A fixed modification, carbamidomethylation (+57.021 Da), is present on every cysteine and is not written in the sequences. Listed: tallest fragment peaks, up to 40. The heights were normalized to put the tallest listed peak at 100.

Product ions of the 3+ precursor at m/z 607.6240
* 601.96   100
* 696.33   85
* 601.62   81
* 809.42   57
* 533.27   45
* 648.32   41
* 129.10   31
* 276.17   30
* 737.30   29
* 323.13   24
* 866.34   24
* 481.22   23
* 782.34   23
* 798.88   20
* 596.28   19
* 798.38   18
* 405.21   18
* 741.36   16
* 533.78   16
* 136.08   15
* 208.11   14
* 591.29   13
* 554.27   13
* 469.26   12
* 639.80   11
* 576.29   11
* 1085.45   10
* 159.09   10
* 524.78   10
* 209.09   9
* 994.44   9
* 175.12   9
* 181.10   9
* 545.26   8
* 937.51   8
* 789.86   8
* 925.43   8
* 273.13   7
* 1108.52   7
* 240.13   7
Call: QPNWNDEKLYQETR
Probability correct: 0.99
Other candidates: none close
Mods: none
Calculated mass: 1819.8489 Da
Precursor error: +0.7 ppm
Intensity explained: 83%
Observed mass: 1819.850 Da
Identified fragments: Imm-Y (136.08) | Imm-W (159.09) | y1 (175.12) | b2-H2O (208.11) | b2-NH3 (209.09) | y2 (276.17) | b3-NH3 (323.13) | y3 (405.21) | y7(2+) (469.26) | y8-H2O(2+) (524.78) | y4 (533.27) | y8(2+) (533.78) | b9-H2O(2+) (554.27) | y9(2+) (591.29) | prec-H2O(3+) (601.62) | prec-H2O(3+)+i (601.96) | y10-NH3(2+) (639.80) | y10(2+) (648.32) | y5 (696.33) | b6-H2O (737.30) | y11(2+) (741.36) | y12-NH3(2+) (789.86) | y12(2+) (798.38) | y12(2+)+i (798.88) | y6 (809.42) | b7-H2O (866.34) | y7 (937.51) | b8-H2O (994.44) | b9-NH3 (1108.52)

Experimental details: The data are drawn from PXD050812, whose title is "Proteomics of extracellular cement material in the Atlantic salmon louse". Sample species: Lepeophtheirus salmonis. The study characterises major vault protein paralogues in the salmon louse and their expression across tissues. A single gel band at about 100 kDa from cement of adult female lice was analysed by proteomics to identify the protein. Conditions of this sample: material: cement (egg string material); time: adult female; extract: SDS-PAGE gel band at 100 kDa. Digested with trypsin. Recorded with HCD fragmentation (instrument: Orbitrap Eclipse).